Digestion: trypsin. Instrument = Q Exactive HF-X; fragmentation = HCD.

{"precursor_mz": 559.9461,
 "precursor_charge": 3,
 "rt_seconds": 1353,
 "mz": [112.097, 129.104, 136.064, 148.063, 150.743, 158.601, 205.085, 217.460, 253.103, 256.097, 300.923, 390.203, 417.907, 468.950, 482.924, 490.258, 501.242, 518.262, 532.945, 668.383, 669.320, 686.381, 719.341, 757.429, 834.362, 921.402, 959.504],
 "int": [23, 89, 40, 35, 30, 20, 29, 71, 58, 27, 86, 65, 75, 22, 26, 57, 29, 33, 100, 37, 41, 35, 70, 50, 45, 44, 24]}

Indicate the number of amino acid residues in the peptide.
It has 17 residues.

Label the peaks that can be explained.
y1 (148.063), y2 (205.085), y4 (390.203), y5 (518.262), y7 (719.341), y8 (834.362), y9 (921.402), b8 (757.429), y5-NH3 (501.242), b7-H2O (668.383)

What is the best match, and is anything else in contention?
KLSNVGSASDSNQKGGE
Conf.: very strong, 99%